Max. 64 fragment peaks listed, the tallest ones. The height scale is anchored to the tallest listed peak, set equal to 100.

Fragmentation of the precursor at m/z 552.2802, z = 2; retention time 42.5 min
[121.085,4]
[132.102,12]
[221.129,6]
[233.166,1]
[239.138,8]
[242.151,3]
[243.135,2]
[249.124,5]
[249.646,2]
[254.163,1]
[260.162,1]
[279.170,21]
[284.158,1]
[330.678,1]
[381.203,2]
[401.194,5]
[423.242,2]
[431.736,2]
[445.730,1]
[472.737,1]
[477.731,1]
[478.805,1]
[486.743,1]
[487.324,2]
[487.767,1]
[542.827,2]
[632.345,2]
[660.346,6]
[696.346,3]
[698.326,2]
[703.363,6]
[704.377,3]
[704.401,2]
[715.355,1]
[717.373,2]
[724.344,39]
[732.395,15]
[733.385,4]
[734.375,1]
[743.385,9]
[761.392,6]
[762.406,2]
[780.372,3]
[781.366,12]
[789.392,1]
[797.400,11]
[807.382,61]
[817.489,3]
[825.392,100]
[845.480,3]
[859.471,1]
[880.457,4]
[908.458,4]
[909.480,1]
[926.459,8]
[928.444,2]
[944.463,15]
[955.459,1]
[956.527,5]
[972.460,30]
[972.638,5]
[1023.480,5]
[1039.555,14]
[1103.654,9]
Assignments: {"y1": 132.102, "TF-CO internal": 221.129, "TF internal": 249.124, "PR internal": 254.163, "y2": 279.170, "b3": 401.194, "b8-H2O^2": 477.731, "b6-CH4SO": 660.346, "a6": 696.346, "y6": 703.363, "b6": 724.344, "b7-CH4SO": 761.392, "a7": 797.400, "b7-H2O": 807.382, "b7": 825.392, "y7": 859.471, "b8-CH4SO": 908.458, "a8": 944.463, "y8": 956.527, "b8": 972.460}
Candidate: M[+15.9949]PRPPETFL
How sure: 99%
Formula: C50H78N12O14S | Calculated monoisotopic mass: 1102.5481 Da | Explained intensity: 68% | Cleavages seen: 6 of 8 | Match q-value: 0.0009 | Organism: Homo sapiens | Order not shown by the fragments: P4-E6

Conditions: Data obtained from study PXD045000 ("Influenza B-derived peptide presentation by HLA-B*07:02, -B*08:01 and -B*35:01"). Derived from Homo sapiens. Sample conditions: strain: C1R.B*07:02; material: B-lymphoblastoid cells; genotype: transfected with HLA-B*07:02; treatment: uninfected; extract: HLA class I peptides immunopurified with W6/32 antibody; fraction: pool 4. No enzymatic digestion preceded the measurement of these peptides. Spectrometer: Q Exactive.